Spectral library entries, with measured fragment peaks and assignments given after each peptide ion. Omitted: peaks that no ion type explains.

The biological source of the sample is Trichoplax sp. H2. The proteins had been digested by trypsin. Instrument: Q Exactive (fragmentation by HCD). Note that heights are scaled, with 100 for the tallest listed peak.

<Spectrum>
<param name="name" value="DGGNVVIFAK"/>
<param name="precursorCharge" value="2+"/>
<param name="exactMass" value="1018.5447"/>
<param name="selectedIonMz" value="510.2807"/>
<mzs>72.081 84.081 86.097 87.056 88.040 120.081 129.102 130.086 145.061 147.113 173.055 201.123 218.150 344.117 365.217 478.300 577.368 676.435</mzs>
<intensities>20 10 100 2 2 21 16 8 2 10 9 4 2 2 5 6 9 3</intensities>
<assignment>"imm V" "imm K-NH3" "imm L/I" "imm N" "a1" "imm F" "y1-H2O" "y1-NH3" "a2" "y1" "b2" "y2-NH3" "y2" "b4" "y3" "y4" "y5" "y6"</assignment>
</Spectrum>
Confidence in the match: secure

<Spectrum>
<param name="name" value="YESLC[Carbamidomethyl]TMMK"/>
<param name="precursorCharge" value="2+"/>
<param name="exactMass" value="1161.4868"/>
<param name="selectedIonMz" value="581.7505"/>
<mzs>84.045 84.081 86.097 102.055 129.102 130.086 136.076 147.113 265.117 278.152 293.113 409.192 510.239 670.265 870.389 981.418</mzs>
<intensities>5 13 43 7 17 6 100 21 52 7 23 4 3 6 22 3</intensities>
<assignment>"imm E-H2O" "imm K-NH3" "imm L/I" "imm E" "y1-H2O" "y1-NH3" "imm Y" "y1" "a2" "y2" "b2" "y3" "y4" "y5" "y7" "y8-H2O"</assignment>
</Spectrum>
Confidence in the match: secure

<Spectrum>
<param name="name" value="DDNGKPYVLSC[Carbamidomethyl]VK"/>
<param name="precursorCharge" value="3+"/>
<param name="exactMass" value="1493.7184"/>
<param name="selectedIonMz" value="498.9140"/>
<mzs>129.102 130.086 133.043 136.076 147.113 203.066 231.060 246.181 360.193 406.208 460.223 493.244 606.327 705.391 790.334 965.509</mzs>
<intensities>100 8 14 71 35 22 19 15 6 16 6 54 56 6 13 31</intensities>
<assignment>"y1-H2O" "y1-NH3" "imm C(cam)" "imm Y" "y1" "a2" "b2" "y2" "internal PYV" "y3" "internal VLSC[Carbamidomethyl]" "y4" "y5" "y6" "b7" "y8"</assignment>
</Spectrum>
Confidence in the match: secure